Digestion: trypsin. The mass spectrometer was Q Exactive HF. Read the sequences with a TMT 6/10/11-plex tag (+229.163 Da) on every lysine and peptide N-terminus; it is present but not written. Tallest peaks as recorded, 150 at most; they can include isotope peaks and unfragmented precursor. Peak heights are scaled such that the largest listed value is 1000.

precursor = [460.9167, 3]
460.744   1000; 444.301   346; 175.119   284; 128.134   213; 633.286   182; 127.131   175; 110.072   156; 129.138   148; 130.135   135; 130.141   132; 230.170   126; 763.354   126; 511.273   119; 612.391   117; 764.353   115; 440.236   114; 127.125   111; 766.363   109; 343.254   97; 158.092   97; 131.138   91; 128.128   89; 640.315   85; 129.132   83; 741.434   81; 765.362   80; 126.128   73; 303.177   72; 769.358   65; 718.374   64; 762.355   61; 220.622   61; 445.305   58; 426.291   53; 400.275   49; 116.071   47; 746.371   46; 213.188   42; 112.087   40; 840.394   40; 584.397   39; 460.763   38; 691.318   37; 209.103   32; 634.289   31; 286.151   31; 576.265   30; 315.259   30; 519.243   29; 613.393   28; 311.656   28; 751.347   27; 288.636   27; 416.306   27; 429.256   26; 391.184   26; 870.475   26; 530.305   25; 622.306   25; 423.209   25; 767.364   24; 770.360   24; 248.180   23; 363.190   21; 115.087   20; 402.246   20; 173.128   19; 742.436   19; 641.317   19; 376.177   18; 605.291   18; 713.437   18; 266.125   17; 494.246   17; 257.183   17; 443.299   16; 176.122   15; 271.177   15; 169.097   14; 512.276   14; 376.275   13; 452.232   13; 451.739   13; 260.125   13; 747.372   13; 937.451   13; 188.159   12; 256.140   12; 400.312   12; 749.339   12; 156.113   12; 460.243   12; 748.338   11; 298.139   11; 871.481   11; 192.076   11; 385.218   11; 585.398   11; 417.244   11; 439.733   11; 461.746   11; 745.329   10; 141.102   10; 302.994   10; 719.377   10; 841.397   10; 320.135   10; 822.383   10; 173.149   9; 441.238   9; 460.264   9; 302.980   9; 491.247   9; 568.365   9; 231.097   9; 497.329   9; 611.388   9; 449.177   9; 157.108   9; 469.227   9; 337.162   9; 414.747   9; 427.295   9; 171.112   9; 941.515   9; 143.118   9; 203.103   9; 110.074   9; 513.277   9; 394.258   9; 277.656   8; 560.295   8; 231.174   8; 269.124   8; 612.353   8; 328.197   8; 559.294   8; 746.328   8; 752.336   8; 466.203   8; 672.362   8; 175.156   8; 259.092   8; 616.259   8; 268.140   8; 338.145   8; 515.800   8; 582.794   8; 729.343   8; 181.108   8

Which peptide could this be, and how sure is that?
- LTPAEEAHQR (0.99)

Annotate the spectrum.
175.119 [y(1)], 303.177 [y(2)], 440.236 [y(3)], 220.622 [y(3)^2], 511.273 [y(4)], 256.140 [y(4)^2], 640.315 [y(5)], 769.358 [y(6)], 840.394 [y(7)], 937.451 [y(8)], 469.227 [y(8)^2], 343.254 [b(1)], 444.301 [b(2)], 612.391 [b(4)], 741.434 [b(5)], 870.475 [b(6)], 941.515 [b(7)], 157.108 [y(1)-18], 158.092 [y(1)-17], 286.151 [y(2)-17], 423.209 [y(3)-17], 494.246 [y(4)-17], 622.306 [y(5)-18], 311.656 [y(5)-18^2], 751.347 [y(6)-18], 752.336 [y(6)-17], 376.177 [y(6)-18^2], 822.383 [y(7)-18], 426.291 [b(2)-18], 315.259 [a(1)], 416.306 [a(2)], 584.397 [a(4)], 713.437 [a(5)], 141.102 [PA-28 internal], 169.097 [PA internal], 181.108 [AH-28 internal], 209.103 [AH internal], 231.097 [EE-28 internal], 259.092 [EE internal], 266.125 [HQ internal], 298.139 [PAE internal], 320.135 [EAH-18 internal], 337.162 [AHQ internal], 338.145 [EAH internal], 466.203 [EAHQ internal], 110.072 [immonium H], 112.087 [immonium R-17], 230.170 [tag ion], 126.128 [reporter ion], 127.125 [reporter ion], 127.131 [reporter ion], 128.128 [reporter ion], 128.134 [reporter ion], 129.132 [reporter ion], 129.138 [reporter ion], 130.135 [reporter ion], 130.141 [reporter ion], 131.138 [reporter ion], 176.122 [y(1) isotope], 231.174 [tag ion isotope], 427.295 [b(2)-18 isotope], 441.238 [y(3) isotope], 445.305 [b(2) isotope], 512.276 [y(4) isotope], 513.277 [y(4) 2nd isotope], 585.398 [a(4) isotope], 613.393 [b(4) isotope], 641.317 [y(5) isotope], 742.436 [b(5) isotope], 770.360 [y(6) isotope], 841.397 [y(7) isotope], 871.481 [b(6) isotope]